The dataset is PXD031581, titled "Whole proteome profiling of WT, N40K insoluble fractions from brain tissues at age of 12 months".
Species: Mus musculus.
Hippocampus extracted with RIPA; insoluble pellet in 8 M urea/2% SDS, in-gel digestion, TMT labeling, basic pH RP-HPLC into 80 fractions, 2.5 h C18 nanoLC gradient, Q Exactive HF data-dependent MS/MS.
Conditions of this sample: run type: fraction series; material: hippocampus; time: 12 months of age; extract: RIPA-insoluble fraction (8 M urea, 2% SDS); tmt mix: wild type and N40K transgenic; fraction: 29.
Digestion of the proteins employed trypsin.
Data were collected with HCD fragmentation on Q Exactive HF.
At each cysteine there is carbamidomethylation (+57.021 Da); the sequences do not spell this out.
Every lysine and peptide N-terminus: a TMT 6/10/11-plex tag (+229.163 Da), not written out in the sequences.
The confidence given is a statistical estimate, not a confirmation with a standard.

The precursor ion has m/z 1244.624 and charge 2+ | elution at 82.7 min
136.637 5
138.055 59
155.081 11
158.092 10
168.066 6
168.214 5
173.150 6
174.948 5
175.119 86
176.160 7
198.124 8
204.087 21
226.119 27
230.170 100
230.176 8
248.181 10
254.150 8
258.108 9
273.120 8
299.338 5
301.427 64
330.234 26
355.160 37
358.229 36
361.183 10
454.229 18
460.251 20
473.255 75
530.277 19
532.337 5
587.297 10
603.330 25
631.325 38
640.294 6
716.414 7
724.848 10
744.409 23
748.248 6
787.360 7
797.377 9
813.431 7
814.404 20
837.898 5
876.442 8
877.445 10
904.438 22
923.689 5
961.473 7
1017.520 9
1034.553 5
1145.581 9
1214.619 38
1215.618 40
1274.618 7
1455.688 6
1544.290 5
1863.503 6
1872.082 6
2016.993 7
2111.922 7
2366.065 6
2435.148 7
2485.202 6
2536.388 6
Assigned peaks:
ion	m/z
y1	175.119
y3	361.183
y4	460.251
y7	814.404
y8	961.473
y11	1214.619
b1	358.229
b2	473.255
b3	530.277
b4	631.325
b5	744.409
b6	904.438
b7	1017.520
b8	1145.581
b9	1274.618
y1-NH3	158.092
y2-NH3	273.120
y7-NH3	797.377
a1	330.234
a4	603.330
a5	716.414
a6	876.442
int(PG)	155.081
int(PQ-CO)	198.124
int(PQ)	226.119
int(PGV)	254.150
int(QE)	258.108
int(QEP)	355.160
int(PQEV)	454.229
int(PQEVAD)	640.294
whole tag	230.170
y11 isotope	1215.618
Suggested sequence: QDGTLCLQEPGVFPQEVADR
Confidence: 99%
Modifications: only the fixed ones
Matched intensity: 70%
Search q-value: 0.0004
From protein: Protein zyg-11 homolog B (Zyg11b, Q3UFS0)
Location: 38-57
Taxon: Mus musculus
Observed mass: 2487.233 Da